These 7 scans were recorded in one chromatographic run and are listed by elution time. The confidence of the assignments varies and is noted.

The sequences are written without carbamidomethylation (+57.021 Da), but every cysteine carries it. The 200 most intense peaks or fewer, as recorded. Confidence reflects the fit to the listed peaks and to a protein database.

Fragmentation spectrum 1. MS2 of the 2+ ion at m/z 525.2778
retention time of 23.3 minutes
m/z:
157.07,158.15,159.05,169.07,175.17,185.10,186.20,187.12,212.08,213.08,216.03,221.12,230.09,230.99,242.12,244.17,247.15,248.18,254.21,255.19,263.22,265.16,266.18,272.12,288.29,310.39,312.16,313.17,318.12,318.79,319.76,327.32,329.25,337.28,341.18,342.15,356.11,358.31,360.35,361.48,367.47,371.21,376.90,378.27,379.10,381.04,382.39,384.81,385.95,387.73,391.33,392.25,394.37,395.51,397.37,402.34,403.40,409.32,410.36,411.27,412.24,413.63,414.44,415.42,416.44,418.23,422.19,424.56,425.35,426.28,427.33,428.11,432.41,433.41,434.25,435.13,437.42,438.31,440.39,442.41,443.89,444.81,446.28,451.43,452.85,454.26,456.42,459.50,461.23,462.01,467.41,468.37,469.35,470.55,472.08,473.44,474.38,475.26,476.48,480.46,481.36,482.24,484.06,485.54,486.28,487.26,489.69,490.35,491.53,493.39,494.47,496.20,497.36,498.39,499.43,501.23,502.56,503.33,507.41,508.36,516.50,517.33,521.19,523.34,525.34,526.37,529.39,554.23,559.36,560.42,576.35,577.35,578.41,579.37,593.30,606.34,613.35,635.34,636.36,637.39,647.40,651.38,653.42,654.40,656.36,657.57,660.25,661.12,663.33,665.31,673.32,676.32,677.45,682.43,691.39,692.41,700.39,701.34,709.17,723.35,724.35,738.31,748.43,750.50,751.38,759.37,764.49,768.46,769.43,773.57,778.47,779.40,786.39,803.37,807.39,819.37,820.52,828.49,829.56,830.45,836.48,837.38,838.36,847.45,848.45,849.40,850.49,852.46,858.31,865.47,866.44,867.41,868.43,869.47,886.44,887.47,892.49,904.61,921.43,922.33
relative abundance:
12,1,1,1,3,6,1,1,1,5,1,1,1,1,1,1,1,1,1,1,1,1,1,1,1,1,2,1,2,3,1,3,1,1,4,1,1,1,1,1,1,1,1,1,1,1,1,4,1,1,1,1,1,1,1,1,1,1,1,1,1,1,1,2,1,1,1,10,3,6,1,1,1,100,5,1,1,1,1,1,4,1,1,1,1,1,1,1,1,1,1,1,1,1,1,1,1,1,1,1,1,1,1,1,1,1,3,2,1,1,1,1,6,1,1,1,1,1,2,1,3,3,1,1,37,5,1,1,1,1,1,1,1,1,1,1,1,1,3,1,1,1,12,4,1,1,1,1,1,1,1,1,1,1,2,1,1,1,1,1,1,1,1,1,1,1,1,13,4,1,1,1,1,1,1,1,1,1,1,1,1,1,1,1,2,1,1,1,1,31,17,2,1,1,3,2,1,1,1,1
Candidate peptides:
1) ALPDQVNHR | 95%
Chemical formula: C44H72N16O14
Share of listed intensity explained: 55%
Residues whose order the peaks leave open: A1-L2, Q5-V6, N7-H8
Fragment annotation: y1 (175.17), y3 (426.28), y5 (653.42), y5 2+ (327.32), y6 (768.46), y6 2+ (384.81), y7 (865.47), y7 2+ (433.41), b2 (185.10), y5-NH3 (636.36), y7-H2O 2+ (424.56), a5 (497.36), y1-H2O or a2 (157.07), parent-H2O 2+ (516.50), y3 M+1 (427.33), y5-NH3 M+1 (637.39), y5 M+1 (654.40), y6 M+1 (769.43), y7 M+1 (866.44)

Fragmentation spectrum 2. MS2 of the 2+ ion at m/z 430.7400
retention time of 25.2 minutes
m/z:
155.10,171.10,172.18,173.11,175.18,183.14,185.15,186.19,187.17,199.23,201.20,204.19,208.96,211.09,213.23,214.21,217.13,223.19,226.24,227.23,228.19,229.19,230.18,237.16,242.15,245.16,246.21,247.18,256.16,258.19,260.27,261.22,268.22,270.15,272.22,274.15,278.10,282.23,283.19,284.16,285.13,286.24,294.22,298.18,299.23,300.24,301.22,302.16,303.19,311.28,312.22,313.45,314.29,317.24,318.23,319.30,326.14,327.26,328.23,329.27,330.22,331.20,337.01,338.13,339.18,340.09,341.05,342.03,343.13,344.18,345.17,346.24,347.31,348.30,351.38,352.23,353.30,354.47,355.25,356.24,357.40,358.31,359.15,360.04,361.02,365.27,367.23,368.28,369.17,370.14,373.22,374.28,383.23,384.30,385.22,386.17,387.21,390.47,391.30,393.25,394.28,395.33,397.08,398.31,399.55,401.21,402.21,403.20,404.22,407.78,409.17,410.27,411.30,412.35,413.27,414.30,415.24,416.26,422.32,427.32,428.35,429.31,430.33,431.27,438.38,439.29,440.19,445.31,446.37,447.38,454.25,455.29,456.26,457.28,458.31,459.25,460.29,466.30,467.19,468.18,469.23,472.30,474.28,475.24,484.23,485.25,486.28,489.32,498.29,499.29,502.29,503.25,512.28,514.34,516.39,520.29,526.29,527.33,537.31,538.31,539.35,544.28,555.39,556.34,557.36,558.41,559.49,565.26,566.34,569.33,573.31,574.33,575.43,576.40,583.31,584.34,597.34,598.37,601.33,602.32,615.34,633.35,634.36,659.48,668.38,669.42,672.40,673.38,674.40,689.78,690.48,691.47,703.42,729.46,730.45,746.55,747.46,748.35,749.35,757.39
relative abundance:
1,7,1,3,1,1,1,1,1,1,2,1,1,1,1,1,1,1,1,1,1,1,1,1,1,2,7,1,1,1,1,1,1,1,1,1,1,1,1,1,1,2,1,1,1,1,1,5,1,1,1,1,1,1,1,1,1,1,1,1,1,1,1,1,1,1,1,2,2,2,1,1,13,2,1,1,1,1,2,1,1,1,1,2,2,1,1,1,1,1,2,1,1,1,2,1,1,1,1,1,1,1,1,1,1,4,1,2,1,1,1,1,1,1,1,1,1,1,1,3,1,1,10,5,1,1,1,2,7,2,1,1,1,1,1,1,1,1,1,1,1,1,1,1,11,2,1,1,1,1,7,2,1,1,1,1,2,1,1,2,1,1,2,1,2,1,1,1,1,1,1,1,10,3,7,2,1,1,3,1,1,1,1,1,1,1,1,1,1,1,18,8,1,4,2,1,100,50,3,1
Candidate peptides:
1) IGDEVTVK | 95%
Chemical formula: C37H65N9O14
Share of listed intensity explained: 55%
Residues whose order the peaks leave open: V7-K8
Fragment annotation: y2 (246.21), y3 (347.31), y4 (446.37), y5 (575.43), y6 (690.48), y7 (747.46), b2 (171.10), y5-H2O (557.36), y7-H2O (729.46), y4 M+1 (447.38), y5-H2O M+1 (558.41), y5 M+1 (576.40), y6 M+1 (691.47), y7-H2O M+1 (730.45), y7 M+1 (748.35)

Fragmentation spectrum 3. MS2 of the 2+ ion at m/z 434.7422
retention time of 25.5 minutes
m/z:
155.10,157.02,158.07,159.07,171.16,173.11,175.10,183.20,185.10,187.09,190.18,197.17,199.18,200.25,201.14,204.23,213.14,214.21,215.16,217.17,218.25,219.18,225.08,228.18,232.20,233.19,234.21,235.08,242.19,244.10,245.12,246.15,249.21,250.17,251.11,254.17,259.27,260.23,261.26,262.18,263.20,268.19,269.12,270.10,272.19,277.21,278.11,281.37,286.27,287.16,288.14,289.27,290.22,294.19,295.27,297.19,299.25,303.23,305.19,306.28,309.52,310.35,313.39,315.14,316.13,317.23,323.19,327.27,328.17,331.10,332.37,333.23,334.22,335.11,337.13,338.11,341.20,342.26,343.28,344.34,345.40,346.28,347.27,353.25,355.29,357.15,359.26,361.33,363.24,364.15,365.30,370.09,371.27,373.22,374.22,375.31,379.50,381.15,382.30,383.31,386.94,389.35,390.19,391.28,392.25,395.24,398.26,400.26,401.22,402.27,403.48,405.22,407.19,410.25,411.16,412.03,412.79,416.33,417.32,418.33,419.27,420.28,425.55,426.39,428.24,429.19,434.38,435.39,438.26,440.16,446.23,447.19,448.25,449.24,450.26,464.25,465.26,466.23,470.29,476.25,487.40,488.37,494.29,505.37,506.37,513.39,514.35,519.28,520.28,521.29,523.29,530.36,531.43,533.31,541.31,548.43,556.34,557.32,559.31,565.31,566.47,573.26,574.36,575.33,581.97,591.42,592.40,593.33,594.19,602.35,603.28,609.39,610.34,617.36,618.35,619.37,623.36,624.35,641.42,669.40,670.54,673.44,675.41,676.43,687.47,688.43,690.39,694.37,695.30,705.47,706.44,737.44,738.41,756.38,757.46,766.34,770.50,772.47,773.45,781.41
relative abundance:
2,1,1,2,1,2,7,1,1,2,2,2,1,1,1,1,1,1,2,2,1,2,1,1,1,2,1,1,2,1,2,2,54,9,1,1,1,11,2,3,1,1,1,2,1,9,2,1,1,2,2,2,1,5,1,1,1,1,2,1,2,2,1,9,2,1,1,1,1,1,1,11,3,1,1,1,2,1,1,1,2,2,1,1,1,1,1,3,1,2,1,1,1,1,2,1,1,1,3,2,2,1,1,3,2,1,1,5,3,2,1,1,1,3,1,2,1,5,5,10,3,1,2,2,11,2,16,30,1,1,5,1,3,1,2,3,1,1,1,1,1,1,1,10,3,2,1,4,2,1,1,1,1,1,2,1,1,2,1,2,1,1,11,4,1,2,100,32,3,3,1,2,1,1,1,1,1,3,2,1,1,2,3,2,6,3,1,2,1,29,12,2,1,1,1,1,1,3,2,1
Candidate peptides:
1) YLSSGTIK | 95%
Chemical formula: C39H65N9O13
Share of listed intensity explained: 45%
Residues whose order the peaks leave open: I7-K8
Fragment annotation: y2 (260.23), y3 (361.33), y4 (418.33), y5 (505.37), y6 (592.40), y7 (705.47), b2 (277.21), b3 (364.15), y2-H2O (242.19), y4-H2O (400.26), y6-H2O (574.36), y7-H2O (687.47), b6-H2O (591.42), a2 (249.21), y4 M+1 (419.27), y5 M+1 (506.37), y6 M+1 (593.33), y7 M+1 (706.44)

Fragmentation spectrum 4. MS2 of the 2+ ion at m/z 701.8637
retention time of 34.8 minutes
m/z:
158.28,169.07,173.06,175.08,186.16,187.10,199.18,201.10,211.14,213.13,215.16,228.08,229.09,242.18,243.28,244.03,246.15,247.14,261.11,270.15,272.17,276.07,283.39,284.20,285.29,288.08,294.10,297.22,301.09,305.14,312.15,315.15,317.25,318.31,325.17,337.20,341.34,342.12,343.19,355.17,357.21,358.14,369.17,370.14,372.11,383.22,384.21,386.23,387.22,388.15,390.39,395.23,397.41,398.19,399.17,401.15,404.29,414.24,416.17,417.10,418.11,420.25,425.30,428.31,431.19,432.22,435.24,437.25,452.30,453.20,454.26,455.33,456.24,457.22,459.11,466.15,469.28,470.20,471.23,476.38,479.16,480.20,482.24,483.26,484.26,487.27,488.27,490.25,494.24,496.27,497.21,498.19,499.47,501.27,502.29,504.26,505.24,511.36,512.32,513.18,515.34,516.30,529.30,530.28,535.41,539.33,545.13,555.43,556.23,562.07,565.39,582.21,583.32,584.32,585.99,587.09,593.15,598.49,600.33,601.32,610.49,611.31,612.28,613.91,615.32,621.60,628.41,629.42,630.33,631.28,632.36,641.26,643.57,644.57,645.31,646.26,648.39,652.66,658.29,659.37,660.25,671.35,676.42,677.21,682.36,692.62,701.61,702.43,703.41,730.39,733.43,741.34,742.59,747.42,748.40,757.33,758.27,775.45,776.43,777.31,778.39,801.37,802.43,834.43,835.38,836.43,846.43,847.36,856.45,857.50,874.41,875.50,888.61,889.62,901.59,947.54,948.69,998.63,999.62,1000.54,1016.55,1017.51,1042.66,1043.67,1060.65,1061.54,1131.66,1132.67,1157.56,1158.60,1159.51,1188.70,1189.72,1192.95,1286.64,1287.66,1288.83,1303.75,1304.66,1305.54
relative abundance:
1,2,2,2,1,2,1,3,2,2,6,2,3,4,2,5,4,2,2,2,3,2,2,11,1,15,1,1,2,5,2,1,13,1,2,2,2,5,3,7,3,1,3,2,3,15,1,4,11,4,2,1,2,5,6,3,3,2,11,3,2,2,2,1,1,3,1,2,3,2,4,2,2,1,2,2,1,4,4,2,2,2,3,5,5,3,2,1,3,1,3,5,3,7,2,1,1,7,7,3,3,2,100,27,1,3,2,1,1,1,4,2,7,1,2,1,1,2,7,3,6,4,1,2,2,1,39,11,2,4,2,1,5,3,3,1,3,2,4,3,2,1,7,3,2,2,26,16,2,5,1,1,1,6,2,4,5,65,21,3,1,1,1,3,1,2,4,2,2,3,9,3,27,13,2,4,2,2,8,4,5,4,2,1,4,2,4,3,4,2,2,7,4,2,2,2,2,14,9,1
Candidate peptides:
1) VKGTELETASDPR | 50%
Fragment annotation: y2 (272.17), y3 (387.22), y7 (775.45), y8 (888.61), y12 (1303.75), b4 (386.23), b5 (515.34), b6 (628.41), b10 (1016.55), b11 (1131.66), b2-NH3 (211.14), b6-H2O (610.49), b10-NH3 (999.62), y3 M+1 (388.15), b6 M+1 (629.42), y7 M+1 (776.43), y8 M+1 (889.62), b11 M+1 (1132.67), y12 M+1 (1304.66)

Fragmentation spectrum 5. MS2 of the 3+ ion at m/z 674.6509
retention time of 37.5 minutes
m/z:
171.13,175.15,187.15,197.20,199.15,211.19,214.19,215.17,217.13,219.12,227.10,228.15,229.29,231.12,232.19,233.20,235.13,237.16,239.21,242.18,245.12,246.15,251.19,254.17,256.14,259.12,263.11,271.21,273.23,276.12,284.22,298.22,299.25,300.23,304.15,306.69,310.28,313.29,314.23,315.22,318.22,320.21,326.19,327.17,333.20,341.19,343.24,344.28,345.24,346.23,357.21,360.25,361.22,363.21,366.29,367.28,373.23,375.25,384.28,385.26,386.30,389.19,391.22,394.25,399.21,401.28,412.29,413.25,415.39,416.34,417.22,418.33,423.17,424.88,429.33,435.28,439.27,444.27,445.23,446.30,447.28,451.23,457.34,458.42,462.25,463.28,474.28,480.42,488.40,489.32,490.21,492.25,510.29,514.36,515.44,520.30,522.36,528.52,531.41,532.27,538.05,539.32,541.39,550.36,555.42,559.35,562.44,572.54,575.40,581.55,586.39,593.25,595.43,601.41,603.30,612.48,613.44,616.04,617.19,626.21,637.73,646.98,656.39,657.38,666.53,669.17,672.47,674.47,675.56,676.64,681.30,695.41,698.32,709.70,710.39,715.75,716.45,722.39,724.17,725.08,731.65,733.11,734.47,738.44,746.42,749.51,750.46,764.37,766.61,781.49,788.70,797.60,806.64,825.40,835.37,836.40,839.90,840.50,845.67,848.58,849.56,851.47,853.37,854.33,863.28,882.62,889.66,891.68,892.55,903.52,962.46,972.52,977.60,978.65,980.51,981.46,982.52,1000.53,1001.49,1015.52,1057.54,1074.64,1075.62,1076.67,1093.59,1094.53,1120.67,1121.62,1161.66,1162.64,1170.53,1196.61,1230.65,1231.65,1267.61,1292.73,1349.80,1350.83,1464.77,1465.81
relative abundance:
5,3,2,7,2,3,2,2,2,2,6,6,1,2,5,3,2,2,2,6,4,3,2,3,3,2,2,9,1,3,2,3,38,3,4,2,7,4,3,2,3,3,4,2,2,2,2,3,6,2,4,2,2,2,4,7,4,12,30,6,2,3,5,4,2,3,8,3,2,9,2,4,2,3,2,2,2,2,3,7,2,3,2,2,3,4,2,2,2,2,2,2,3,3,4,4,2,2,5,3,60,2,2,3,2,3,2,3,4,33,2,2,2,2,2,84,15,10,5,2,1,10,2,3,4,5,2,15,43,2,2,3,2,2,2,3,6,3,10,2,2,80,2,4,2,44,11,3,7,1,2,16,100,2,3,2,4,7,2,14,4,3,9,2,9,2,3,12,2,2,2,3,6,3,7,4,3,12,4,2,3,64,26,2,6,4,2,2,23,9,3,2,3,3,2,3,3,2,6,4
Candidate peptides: no confident match

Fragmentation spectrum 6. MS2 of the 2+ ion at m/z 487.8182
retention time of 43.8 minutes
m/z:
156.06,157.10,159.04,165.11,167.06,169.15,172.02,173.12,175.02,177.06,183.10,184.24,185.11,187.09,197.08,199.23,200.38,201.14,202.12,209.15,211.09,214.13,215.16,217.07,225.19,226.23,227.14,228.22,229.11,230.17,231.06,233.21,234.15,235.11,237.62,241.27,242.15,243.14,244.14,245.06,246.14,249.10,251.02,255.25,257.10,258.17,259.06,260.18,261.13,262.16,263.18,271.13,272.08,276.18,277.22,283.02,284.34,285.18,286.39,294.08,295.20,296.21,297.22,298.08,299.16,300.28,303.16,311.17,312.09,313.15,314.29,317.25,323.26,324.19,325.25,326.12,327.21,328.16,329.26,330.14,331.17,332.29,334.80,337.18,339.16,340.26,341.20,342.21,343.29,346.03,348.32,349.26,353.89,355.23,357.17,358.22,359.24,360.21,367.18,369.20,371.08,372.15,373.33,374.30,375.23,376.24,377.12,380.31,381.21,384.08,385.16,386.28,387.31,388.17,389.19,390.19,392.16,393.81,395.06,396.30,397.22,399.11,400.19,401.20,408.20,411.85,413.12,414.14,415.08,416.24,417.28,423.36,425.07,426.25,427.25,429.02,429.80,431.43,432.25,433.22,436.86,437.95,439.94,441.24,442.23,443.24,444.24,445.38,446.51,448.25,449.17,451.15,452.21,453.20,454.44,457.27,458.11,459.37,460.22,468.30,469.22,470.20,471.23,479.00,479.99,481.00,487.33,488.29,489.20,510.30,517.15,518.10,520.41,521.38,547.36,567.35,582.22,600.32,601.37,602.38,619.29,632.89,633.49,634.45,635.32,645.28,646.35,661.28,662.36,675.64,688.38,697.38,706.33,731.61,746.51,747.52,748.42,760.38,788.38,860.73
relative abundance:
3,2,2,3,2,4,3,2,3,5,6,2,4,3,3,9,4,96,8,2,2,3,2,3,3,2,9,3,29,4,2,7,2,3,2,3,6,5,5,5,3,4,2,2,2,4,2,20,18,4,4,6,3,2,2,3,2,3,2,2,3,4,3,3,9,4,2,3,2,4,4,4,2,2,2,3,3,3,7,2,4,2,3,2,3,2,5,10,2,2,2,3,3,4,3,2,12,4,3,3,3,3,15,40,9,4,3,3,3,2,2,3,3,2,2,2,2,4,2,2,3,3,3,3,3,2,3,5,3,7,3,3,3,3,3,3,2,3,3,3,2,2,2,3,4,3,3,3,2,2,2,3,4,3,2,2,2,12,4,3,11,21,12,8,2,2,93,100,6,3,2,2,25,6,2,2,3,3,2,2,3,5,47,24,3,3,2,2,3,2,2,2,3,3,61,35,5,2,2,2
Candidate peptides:
1) DLILFIIK | 55%
Fragment annotation: y2 (260.18), y3 (373.33), y4 (520.41), y5 (633.49), y6 (746.51), b2 (229.11), b3 (342.21), b2-H2O (211.09), a2 (201.14), parent-H2O 2+ (479.00), y4 M+1 (521.38), y5 M+1 (634.45), y6 M+1 (747.52)

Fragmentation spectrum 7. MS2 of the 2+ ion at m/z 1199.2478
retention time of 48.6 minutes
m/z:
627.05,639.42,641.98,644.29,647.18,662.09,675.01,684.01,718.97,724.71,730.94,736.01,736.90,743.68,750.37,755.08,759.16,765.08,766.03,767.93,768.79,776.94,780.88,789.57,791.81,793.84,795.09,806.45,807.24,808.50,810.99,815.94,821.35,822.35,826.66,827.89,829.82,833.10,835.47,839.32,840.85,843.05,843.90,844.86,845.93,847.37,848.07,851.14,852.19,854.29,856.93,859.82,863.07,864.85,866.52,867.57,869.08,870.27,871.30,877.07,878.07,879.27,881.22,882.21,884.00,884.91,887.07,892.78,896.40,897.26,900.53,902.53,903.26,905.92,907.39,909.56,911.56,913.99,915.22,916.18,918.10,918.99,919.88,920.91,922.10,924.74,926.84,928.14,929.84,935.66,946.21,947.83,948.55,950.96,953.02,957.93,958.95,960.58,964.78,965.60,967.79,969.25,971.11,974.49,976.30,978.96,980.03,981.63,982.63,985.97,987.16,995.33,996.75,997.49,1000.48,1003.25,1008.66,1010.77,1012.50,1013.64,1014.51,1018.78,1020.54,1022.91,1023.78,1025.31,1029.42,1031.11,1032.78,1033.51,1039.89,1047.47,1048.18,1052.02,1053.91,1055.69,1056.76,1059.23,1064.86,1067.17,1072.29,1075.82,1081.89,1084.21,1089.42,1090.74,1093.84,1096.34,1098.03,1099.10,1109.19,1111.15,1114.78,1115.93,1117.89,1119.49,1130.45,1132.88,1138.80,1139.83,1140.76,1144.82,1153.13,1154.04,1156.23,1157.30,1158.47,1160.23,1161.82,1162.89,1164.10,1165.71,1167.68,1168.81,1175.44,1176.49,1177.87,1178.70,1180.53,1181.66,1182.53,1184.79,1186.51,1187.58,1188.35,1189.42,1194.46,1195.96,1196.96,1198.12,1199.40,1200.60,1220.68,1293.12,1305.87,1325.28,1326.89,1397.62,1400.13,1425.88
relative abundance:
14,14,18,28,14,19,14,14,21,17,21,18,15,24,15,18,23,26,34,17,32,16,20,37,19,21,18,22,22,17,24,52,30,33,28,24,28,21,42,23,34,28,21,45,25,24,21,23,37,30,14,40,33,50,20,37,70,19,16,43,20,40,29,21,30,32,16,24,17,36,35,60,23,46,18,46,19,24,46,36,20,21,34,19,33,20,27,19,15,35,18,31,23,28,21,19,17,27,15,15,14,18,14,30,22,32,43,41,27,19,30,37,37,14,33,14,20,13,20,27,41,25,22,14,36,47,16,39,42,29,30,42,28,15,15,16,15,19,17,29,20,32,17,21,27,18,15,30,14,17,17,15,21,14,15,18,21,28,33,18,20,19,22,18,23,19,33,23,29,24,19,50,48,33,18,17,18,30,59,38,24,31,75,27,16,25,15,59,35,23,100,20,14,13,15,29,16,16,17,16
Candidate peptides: none found

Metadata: The sample: organism: enrichment culture (Acetobacterium wieringae and Comamonas sp.); material: cells; medium: H2/bicarbonate minimal medium; treatment: isoprene; time: 10 days. Proteolysis: trypsin. Tandem mass spectra were obtained on Orbitrap Fusion Lumos by means of HCD fragmentation. The fragment scans are low resolution (about ±0.5 m/z).